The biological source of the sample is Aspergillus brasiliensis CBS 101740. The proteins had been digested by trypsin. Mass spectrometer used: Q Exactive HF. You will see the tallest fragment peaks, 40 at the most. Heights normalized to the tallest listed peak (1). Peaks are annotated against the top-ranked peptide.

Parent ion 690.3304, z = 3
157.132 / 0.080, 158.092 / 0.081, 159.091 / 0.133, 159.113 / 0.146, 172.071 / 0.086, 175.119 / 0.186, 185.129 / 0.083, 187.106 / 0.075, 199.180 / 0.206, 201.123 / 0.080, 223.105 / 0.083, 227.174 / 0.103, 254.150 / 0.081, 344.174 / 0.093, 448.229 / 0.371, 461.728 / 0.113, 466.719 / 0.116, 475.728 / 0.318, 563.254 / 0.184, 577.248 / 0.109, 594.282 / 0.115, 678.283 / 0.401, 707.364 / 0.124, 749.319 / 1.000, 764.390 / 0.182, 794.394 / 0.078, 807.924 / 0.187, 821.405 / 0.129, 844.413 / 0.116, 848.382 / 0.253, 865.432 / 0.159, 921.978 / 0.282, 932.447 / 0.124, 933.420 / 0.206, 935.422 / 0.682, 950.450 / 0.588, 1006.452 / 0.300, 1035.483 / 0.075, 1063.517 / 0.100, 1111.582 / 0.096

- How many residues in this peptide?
  Its length is 19 residues.

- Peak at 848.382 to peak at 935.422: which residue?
  Measured gap 87.040 versus residue mass 87.032: a match to serine (S).

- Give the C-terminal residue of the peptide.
  Residue: arginine (R).

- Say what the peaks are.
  {"y1": 175.119, "y3": 448.229, "y4": 563.254, "y5": 678.283, "y6": 749.319, "y7": 848.382, "y8": 935.422, "y9": 1006.452, "b5": 594.282, "b6": 707.364, "b7": 764.390, "b8": 821.405, "b9": 950.450, "b9^2": 475.728, "b10": 1063.517, "y1-NH3": 158.092, "y2-NH3": 344.174, "b5-NH3": 577.248, "b9-H2O": 932.447, "b9-NH3": 933.420, "b9-H2O^2": 466.719, "int. AL-CO": 157.132, "int. SV-CO": 159.113, "int. AL": 185.129, "int. SV": 187.106, "Imm-W": 159.091}

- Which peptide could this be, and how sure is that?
  QWHAALGGELASVADDSWR
Probability correct: 0.99

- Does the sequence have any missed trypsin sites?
  No.